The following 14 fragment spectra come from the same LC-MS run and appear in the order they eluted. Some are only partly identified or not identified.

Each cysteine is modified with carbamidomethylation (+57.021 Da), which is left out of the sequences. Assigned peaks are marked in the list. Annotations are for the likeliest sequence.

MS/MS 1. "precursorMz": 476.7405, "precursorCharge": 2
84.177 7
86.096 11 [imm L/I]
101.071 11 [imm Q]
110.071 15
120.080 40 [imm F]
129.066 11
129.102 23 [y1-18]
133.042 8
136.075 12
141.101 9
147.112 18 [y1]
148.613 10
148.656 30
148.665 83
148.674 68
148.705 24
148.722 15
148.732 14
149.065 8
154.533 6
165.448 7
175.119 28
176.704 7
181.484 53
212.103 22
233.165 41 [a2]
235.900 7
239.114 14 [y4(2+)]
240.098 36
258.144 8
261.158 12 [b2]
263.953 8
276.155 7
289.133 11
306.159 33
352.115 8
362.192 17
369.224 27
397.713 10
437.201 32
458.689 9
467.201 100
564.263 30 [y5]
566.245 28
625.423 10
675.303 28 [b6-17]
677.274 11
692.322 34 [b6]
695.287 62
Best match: FLQSESNK, probability 98%

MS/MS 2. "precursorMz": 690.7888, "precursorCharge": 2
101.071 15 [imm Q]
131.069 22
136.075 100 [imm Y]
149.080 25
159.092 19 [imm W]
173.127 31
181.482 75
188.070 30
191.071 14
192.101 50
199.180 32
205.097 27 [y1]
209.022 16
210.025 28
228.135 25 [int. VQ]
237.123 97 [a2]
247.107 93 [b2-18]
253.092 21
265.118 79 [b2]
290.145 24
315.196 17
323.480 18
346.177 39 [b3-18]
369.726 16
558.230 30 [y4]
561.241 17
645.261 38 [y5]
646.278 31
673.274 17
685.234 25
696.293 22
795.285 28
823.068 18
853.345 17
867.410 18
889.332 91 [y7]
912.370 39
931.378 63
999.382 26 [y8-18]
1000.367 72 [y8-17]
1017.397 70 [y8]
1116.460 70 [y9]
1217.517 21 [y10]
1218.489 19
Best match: YTVQDESHSEW, probability 99%

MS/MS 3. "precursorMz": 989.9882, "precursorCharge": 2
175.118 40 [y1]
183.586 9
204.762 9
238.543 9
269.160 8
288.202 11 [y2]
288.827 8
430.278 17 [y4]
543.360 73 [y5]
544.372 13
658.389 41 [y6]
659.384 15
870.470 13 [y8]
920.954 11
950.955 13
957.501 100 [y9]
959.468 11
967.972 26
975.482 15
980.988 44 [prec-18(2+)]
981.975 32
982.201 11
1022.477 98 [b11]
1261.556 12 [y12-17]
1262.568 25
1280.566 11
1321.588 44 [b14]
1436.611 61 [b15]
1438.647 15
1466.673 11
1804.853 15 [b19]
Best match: GTGVVTSVPSDSPDDIAALR, carrying a sodium ion in place of a proton (+21.982 Da) at an undetermined site, probability 40%

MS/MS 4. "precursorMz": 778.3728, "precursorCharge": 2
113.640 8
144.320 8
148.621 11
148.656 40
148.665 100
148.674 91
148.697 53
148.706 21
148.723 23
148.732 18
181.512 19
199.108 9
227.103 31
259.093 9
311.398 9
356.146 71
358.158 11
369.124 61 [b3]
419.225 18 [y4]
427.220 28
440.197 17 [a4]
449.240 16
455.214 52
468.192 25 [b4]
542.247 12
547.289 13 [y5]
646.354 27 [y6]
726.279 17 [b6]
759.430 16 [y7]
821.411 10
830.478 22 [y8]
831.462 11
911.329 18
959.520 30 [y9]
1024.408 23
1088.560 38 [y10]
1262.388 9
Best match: CPQ[Ammonia-loss]VEEAIVQSGQK, probability 75%

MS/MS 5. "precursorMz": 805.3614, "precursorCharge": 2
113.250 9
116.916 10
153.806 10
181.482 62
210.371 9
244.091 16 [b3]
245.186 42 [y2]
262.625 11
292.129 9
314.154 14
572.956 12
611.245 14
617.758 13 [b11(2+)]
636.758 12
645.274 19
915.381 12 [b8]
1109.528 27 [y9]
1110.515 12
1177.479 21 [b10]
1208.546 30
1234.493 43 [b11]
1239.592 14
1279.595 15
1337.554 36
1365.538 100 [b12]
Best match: GGEQEEERFDGMLL, probability 90%

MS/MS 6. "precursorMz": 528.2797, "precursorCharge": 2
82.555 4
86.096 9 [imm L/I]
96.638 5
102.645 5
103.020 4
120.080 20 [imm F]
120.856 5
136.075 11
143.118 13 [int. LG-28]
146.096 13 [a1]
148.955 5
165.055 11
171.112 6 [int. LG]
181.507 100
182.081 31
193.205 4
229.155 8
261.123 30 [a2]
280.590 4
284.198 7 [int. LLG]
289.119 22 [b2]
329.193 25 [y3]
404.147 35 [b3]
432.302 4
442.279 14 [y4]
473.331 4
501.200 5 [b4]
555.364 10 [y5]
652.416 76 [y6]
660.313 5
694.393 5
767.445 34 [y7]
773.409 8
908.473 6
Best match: [Delta:H(2)C(2)]-FDDPLLGPR, probability 85%

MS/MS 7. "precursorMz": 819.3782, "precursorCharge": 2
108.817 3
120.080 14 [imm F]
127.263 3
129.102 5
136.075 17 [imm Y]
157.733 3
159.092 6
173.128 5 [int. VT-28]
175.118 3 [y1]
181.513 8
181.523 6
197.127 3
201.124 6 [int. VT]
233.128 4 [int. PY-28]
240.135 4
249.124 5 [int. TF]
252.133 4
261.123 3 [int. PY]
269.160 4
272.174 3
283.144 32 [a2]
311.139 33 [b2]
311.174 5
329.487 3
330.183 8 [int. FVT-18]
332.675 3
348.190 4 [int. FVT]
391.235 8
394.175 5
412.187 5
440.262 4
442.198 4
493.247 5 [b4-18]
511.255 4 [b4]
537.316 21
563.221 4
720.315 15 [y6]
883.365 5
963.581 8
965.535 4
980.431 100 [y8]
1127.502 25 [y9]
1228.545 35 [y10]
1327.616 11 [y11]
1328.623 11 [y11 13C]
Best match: YFVTFPYPYMN[Ammonia-loss]GR, probability 65%

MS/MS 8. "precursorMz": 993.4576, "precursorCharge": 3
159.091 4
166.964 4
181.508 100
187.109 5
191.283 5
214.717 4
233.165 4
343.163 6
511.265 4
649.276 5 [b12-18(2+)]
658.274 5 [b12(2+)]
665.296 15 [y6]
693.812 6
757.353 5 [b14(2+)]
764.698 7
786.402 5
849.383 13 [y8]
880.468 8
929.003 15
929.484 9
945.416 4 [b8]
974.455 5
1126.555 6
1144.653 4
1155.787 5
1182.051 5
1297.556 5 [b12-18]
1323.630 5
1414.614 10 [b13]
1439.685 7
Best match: VMDMLHSMGPDTVVITSSDLPSPQGSNY, probability 60%

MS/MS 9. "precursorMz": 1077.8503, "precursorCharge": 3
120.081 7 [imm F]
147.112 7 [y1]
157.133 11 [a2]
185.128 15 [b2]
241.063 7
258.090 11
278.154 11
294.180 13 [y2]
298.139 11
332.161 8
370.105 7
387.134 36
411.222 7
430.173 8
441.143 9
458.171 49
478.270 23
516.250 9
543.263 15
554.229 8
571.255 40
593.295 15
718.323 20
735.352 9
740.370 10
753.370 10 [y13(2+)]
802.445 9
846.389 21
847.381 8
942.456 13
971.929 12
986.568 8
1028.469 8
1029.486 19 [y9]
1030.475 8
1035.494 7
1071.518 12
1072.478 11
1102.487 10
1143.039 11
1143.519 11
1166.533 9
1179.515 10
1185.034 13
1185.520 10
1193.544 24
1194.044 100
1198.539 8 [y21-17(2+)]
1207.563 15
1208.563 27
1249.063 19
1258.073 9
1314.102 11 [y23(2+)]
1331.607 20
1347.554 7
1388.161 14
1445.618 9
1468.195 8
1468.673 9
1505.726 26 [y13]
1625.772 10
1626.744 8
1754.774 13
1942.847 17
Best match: ALLGSYTIQSELGDYDPELHGVDYVSDFK, probability 90%

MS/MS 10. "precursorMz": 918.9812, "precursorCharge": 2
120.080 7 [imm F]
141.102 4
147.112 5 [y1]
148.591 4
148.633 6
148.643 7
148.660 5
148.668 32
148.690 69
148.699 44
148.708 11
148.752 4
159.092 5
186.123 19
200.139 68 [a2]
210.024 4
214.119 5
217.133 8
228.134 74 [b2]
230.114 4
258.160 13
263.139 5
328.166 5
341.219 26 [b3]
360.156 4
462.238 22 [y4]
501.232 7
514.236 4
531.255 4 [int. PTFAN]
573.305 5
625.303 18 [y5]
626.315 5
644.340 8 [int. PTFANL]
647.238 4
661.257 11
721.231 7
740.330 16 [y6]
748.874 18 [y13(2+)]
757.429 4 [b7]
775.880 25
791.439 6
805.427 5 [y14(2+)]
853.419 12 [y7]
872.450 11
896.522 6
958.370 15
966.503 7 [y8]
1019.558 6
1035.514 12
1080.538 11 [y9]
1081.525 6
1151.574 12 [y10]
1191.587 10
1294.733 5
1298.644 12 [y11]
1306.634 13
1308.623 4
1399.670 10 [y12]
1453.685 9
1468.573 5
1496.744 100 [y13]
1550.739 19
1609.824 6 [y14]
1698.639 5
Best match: NIIPTFANLIDYPSMK, probability 99%

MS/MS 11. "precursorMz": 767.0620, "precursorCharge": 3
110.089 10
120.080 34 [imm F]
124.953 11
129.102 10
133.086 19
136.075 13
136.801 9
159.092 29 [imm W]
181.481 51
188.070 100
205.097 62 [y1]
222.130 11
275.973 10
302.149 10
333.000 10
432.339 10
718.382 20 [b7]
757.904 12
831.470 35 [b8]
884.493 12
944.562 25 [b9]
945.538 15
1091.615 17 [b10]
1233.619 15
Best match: KNAFASVILFGTNNSSSISGVW, probability 60%

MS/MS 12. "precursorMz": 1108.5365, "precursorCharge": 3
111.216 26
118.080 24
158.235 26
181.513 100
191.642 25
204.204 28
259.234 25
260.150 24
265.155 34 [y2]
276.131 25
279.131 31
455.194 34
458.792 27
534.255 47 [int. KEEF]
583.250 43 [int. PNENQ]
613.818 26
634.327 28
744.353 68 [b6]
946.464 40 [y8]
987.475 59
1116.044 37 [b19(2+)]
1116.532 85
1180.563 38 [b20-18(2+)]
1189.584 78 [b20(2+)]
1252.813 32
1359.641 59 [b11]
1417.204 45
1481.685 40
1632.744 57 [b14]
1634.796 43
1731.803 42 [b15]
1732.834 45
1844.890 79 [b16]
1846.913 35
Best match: FSQMLHPIFEEASDVIKEEFPNENQVVF, probability 90%

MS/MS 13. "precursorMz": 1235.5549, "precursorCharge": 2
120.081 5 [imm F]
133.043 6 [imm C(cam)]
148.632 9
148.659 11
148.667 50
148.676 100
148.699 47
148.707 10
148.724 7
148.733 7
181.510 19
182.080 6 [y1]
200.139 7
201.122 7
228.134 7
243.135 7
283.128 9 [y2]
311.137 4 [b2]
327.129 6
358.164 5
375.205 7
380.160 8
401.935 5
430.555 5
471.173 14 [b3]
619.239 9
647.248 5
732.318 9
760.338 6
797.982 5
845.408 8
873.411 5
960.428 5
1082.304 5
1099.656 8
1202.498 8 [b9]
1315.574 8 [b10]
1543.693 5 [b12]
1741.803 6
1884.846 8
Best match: FYCLPDNYEIIDSSLEDITY, probability 90%

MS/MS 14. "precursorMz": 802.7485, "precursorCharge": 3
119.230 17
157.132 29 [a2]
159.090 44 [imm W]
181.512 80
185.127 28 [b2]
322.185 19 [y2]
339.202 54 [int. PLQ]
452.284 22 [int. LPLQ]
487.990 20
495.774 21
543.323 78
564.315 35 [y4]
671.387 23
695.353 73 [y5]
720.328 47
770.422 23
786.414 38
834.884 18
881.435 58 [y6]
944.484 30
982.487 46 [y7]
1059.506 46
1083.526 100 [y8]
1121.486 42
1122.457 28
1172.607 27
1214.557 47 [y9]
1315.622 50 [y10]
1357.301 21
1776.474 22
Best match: ALPLQLVNNQTMTTWMEIFR, probability 90%

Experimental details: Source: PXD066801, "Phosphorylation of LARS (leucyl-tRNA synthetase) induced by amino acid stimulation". Sampled organism(s): Homo sapiens. The study asks which post-translational modifications leucyl-tRNA synthetase (LARS) acquires when cells are stimulated with amino acids, linked to its lysosomal, mTORC1-activating role. FLAG-tagged LARS expressed in HEK293T cells was affinity-purified after 24 h amino acid starvation or after 1 h amino acid restimulation, and the LARS gel band was analysed for phosphorylation. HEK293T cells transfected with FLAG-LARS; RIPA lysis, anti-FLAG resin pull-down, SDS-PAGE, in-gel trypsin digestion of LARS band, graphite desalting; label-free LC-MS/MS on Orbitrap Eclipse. Conditions of this sample: strain: HEK293T; material: cells; genotype: overexpression of FLAG-tagged LARS; extract: anti-FLAG affinity purification, in-gel digest of LARS band. Protein digestion was performed with trypsin. Spectra from Orbitrap Eclipse.